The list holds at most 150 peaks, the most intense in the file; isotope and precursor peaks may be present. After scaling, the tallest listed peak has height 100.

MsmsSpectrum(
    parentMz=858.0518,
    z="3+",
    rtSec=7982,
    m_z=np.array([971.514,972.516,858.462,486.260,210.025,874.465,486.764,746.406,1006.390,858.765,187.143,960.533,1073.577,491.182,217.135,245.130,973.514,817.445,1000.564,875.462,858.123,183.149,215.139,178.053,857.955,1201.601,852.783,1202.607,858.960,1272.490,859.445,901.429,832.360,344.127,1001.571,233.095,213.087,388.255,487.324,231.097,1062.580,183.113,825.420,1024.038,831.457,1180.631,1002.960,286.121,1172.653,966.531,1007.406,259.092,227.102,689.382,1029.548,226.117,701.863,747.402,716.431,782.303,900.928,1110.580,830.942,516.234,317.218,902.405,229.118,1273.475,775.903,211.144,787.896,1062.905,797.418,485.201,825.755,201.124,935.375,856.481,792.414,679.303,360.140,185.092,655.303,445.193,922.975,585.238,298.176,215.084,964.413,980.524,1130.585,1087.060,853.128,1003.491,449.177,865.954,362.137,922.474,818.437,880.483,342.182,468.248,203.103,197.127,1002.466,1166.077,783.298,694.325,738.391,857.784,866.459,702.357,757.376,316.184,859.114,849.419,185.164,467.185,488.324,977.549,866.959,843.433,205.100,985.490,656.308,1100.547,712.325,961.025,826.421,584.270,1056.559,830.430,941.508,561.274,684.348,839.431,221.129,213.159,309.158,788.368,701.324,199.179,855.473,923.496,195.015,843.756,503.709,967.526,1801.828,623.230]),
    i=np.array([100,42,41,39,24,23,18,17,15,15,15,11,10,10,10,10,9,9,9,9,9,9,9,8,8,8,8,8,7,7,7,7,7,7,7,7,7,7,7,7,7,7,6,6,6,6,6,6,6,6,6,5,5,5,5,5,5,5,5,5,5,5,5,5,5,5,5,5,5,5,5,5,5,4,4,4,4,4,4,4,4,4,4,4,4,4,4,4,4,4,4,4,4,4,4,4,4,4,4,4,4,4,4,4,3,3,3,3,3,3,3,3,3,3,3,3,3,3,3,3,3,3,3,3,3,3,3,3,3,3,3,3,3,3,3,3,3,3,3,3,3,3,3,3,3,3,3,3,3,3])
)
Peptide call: MTEEPLMCAYCVTEPGAGSDVAGIK
Probability correct: 0.99
Modified residues: none
Error: -1.1 ppm
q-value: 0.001
Protein match: Medium-chain specific acyl-CoA dehydrogenase, mitochondrial (ACADM, P11310)
Residues: 149-173
Taxon: Homo sapiens
Peak identities:
a2 205.100
b2-H2O 215.084
internal-PGA 226.117
b2 233.095
y3 317.218
internal-PLM 342.182
b3-H2O 344.127
internal-TEE 360.140
b3 362.137
y4 388.255
internal-PLMC 445.193
internal-PGAGSD 485.201
y11++ 486.260
y11++ isotope 486.764
y5 487.324
y5 isotope 488.324
b4 491.182
internal-PLMCA 516.234
y7 689.382
b6 701.324
y8 746.406
y8 isotope 747.402
y9 817.445
b7 832.360
y10 874.465
y10 isotope 875.462
b8 935.375
y11 971.514
y11 isotope 972.516
y11 2nd isotope 973.514
b9 1006.390
y12 1100.547
y13 1201.601
y13 isotope 1202.607
b11 1272.490

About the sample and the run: The study covers Homo sapiens and Mus musculus. Protease: trypsin. Analysis was carried out on Q Exactive.